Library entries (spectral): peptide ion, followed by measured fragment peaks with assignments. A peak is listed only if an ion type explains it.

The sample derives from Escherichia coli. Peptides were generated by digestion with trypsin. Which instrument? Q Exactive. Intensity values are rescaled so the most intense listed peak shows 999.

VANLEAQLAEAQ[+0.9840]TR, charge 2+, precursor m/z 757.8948
143.118 : 999 "a2"
171.112 : 263 "b2"
175.118 : 272 "y1"
276.166 : 81 "y2"
285.155 : 486 "b3"
476.248 : 156 "y4"
605.290 : 84 "y5"
676.321 : 178 "y6"
789.409 : 169 "y7"
917.472 : 205 "y8"
988.509 : 340 "y9"
1230.630 : 71 "y11"
Reliability: 95%

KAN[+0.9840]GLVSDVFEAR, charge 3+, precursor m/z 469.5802
102.055 : 69 "immonium E"
112.087 : 24 "immonium R-NH3"
120.081 : 669 "immonium F"
143.118 : 28 "internal-GL-CO"
158.092 : 120 "y1-NH3"
169.097 : 40 "internal-VS-H2O"
171.112 : 29 "internal-GL"
175.072 : 32 "internal-SD-CO"
175.119 : 308 "y1"
183.077 : 34 "internal-EA-H2O"
183.112 : 26 "b2-NH3"
187.107 : 714 "internal-VS"
201.088 : 26 "internal-EA"
203.066 : 117 "internal-SD"
215.103 : 151 "internal-DV"
229.130 : 100 "y2-NH3"
244.093 : 23 "internal-AN[+0.9840]G"
246.156 : 610 "y2"
249.123 : 42 "internal-FE-CO"
277.118 : 88 "internal-FE"
286.138 : 124 "internal-N[+0.9840]GL"
311.172 : 23 "y5 2+"
315.166 : 102 "b3"
372.188 : 39 "b4"
375.197 : 388 "y3"
385.210 : 26 "internal-N[+0.9840]GLV"
457.279 : 34 "a5"
467.257 : 25 "b5-H2O"
485.271 : 463 "b5"
522.267 : 999 "y4"
556.342 : 30 "a6"
584.341 : 166 "b6"
621.334 : 303 "y5"
653.361 : 30 "b7-H2O"
736.360 : 142 "y6"
768.383 : 26 "b8-H2O"
786.398 : 295 "b8"
805.381 : 32 "y7-H2O"
823.391 : 200 "y7"
Reliability: 98%